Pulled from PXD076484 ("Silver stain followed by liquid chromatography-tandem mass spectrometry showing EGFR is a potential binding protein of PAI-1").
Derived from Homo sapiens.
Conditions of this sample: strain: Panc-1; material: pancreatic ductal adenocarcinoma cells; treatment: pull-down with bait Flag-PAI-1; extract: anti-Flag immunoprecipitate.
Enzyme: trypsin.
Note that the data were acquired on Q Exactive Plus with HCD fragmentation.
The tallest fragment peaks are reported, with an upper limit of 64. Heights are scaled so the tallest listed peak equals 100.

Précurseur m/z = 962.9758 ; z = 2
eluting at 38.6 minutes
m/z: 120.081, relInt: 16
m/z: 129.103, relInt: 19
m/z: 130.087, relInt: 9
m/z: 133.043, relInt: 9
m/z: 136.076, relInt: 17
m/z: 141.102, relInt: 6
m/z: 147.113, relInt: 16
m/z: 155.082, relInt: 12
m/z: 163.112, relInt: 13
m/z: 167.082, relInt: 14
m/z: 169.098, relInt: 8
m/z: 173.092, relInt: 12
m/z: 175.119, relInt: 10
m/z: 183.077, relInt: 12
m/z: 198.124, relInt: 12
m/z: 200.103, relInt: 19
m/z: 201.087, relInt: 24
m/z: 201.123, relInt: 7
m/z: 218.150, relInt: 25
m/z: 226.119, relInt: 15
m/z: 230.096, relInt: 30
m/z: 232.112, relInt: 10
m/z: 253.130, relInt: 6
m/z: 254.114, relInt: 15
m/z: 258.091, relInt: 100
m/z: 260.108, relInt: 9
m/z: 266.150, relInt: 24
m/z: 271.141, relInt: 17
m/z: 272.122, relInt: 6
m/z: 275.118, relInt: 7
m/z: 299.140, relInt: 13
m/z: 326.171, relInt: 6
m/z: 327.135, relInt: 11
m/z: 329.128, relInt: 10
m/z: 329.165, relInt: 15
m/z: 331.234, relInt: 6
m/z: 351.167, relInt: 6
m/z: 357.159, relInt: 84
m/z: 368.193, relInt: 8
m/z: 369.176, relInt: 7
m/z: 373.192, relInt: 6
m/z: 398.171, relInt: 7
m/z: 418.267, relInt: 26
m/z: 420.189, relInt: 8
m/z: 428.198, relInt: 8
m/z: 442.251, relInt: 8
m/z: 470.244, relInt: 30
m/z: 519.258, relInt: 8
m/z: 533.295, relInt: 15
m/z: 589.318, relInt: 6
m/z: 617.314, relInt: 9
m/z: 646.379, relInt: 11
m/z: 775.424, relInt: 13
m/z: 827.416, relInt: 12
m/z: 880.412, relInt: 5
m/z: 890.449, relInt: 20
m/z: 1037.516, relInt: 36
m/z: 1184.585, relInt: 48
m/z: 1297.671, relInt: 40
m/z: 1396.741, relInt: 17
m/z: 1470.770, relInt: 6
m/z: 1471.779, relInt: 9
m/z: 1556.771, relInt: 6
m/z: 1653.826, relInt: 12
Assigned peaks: 147.113 [y1], 218.150 [y2], 331.234 [y3], 418.267 [y4], 533.295 [y5], 646.379 [y6], 775.424 [y7], 890.449 [y8], 1037.516 [y9], 519.258 [y9²⁺], 1184.585 [y10], 1297.671 [y11], 1396.741 [y12], 1556.771 [y13], 1653.826 [y14], 827.416 [y14²⁺], 201.087 [b2], 272.122 [b3], 369.176 [b4], 129.103 [y1-H2O], 130.087 [y1-NH3], 201.123 [y2-NH3], 183.077 [b2-H2O], 254.114 [b3-H2O], 351.167 [b4-H2O], 173.092 [a2], 141.102 [internal AP-CO], 169.098 [internal AP], 230.096 [internal PC[Carbamidomethyl]-CO], 232.112 [internal C[Carbamidomethyl]V-CO], 258.091 [internal PC[Carbamidomethyl]], 260.108 [internal C[Carbamidomethyl]V], 329.128 [internal APC[Carbamidomethyl]], 357.159 [internal PC[Carbamidomethyl]V], 373.192 [internal C[Carbamidomethyl]VL], 428.198 [internal APC[Carbamidomethyl]V], 470.244 [internal PC[Carbamidomethyl]VL], 617.314 [internal PC[Carbamidomethyl]VLF], 120.081 [imm(F)], 133.043 [imm(C(cam))]
Top hit: Q[Deamidated]AAPC[Carbamidomethyl]VLFFDELDSIAK
Chance of being right: 0.55
Could also be: QAAPC[Carbamidomethyl]VLFFDELDSIAK isolated at M+1 (confidence 0.45)
The 1 Da shift has two readings: isotope or deamidation.
Source protein: Transitional endoplasmic reticulum ATPase (VCP, P55072) | Residues: 568-584 | Neutral mass: 1923.937 Da